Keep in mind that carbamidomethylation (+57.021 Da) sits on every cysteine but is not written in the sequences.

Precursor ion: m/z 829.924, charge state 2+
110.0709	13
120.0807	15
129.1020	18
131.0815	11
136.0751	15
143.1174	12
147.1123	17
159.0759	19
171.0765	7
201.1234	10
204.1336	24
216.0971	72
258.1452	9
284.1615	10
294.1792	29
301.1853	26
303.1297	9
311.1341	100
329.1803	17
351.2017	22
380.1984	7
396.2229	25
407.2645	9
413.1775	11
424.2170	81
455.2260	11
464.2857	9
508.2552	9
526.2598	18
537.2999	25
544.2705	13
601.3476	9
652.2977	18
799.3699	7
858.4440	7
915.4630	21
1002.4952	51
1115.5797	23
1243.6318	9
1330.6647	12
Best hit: SAGLSGAISGGAEHLFGK (prob. 0.99)
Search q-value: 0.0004; Neutral mass: 1657.833 Da; Order not shown by the fragments: S1-A2, G6-A7, G10-E13
Peak identities:
ion	m/z
b3	216.0971
y10	1002.4952
a4	301.1853
y2	204.1336
y11	1115.5797
y3	351.2017
y9	915.4630
b2	159.0759
b7-H2O	526.2598
y1-H2O	129.1020
b4	329.1803
y1	147.1123
Imm-F	120.0807
b7	544.2705
Imm-H	110.0709
y14	1330.6647
a2	131.0815
b6-H2O	455.2260
internal LS	201.1234
y5	601.3476
internal GLS	258.1452
y13	1243.6318
y4	464.2857

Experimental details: Digest: trypsin. Precursors were fragmented using HCD; instrument: Q Exactive.